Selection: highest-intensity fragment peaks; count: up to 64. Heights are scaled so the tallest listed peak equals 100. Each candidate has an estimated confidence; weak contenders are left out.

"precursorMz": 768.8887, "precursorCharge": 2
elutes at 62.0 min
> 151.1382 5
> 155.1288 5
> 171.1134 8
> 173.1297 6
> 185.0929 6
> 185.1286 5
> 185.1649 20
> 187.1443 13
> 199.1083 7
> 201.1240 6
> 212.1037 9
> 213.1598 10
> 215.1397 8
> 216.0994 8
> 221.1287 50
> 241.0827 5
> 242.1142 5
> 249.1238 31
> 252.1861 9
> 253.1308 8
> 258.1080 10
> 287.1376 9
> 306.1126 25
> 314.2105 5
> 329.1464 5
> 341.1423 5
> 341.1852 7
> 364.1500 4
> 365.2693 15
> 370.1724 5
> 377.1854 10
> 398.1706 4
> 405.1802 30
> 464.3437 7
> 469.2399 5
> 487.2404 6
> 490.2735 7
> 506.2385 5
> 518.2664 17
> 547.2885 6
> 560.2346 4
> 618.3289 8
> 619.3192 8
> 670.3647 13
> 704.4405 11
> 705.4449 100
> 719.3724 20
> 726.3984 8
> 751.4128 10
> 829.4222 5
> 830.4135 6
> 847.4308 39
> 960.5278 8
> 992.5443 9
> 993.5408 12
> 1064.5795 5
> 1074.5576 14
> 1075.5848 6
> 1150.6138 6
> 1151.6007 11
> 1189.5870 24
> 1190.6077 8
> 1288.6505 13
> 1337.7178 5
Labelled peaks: {"y1": 185.13, "a2": 221.13, "b2": 249.12, "VDN internal": 329.15, "y4": 547.29, "b5-17": 560.23, "y5": 618.33, "y6": 719.37, "y7-18": 829.42, "y7-17": 830.41, "y7": 847.43, "y9": 1074.56, "y10": 1189.59, "y11": 1288.65}
Proposed sequence: TFVDNIQTAFNTR(+10.01) (99%)
Mods: a heavy SILAC label on R13
Intensity explained: 30%
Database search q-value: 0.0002
Protein match: Integrator complex subunit 1 (INTS1, Q8N201)
Protein positions: 248-260
Species: Homo sapiens
Precursor neutral mass: 1535.763 Da
Stretches of unproven order: T1-F2, N5-I6, F10-T12

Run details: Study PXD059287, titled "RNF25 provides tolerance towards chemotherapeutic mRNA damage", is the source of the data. The sample under study is from Homo sapiens. The study asks how cells tolerate RNA damage caused by the chemotherapeutic nucleoside analogue azacytidine, and identifies RNF25 as a resistance factor and GCN1/GCN2 as mediators of the integrated stress response. Triple-SILAC-labelled HAP1 cells of different genotypes (control AAVS, RNF25, GCN1 or GCN2 knockout) were treated with cytidine or azacytidine for 4 hours. Labels were pooled, and ubiquitylome (diGly) and phosphoproteome enrichments were analysed. SILAC HAP1 lysates (RIPA, 500 mM NaCl, sonication) pooled 1:1:1, acetone precipitated, trypsin digested; diGly antibody or TiO2 enrichment, SCX fractionation, StageTips; nanoLC C18 55 cm, DDA top15 HCD on Orbitrap. Conditions of this sample: strain: HAP1; material: cells; dose: 5 µM; time: 4 hours; extract: diGly (ubiquitin remnant) peptide enrichment. Enzyme: trypsin. Fragmentation: HCD; instrument: Q Exactive Plus.